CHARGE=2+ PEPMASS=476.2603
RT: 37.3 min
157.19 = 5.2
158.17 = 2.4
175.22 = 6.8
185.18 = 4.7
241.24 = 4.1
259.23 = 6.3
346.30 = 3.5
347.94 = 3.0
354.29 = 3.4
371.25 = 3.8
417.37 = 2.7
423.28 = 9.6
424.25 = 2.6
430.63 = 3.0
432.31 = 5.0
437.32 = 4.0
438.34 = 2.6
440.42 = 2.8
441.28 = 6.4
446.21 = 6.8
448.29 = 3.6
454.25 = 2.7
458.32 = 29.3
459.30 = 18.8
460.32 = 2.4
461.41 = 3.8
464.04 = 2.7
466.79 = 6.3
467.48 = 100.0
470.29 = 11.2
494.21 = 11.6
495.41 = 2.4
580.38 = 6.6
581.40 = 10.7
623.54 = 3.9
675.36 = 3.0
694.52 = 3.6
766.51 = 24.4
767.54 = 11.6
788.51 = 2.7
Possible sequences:
* QELSAYIK, 0.99
Chemical formula: C43H70N10O14 | Calculated mass: 950.5073 Da | Precursor mass error: -1.3 ppm | Backbone bonds with an ion: 4 of 7 | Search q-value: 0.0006 | Source protein: Tetratricopeptide repeat protein 39C (Ttc39c, Q8VE09) | Taxon: Mus musculus
Annotated peaks:
157.19 = 5.2 ?
158.17 = 2.4 ?
175.22 = 6.8 ?
185.18 = 4.7 ?
241.24 = 4.1 b2-NH3+
259.23 = 6.3 ?
346.30 = 3.5 ?
347.94 = 3.0 ?
354.29 = 3.4 b3-NH3+
371.25 = 3.8 b3+
417.37 = 2.7 ?
423.28 = 9.6 y3+
424.25 = 2.6 y3+ isotope
430.63 = 3.0 ?
432.31 = 5.0 ?
437.32 = 4.0 ?
438.34 = 2.6 ?
440.42 = 2.8 ?
441.28 = 6.4 b4-NH3+
446.21 = 6.8 ?
448.29 = 3.6 ?
454.25 = 2.7 ?
458.32 = 29.3 b4+
459.30 = 18.8 ?
460.32 = 2.4 ?
461.41 = 3.8 ?
464.04 = 2.7 ?
466.79 = 6.3 ?
467.48 = 100.0 p-H2O++
470.29 = 11.2 ?
494.21 = 11.6 y4+
495.41 = 2.4 ?
580.38 = 6.6 ?
581.40 = 10.7 y5+
623.54 = 3.9 ?
675.36 = 3.0 b6-NH3+
694.52 = 3.6 y6+
766.51 = 24.4 ?
767.54 = 11.6 ?
788.51 = 2.7 b7-NH3+

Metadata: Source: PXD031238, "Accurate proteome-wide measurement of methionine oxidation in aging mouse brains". This one is from Mus musculus. Conditions of this sample: strain: C57BL/6; material: brain cortex. Protease: trypsin. These are CID spectra acquired on Orbitrap Fusion Lumos. Fragments were measured at unit resolution, so match them within 0.5 m/z.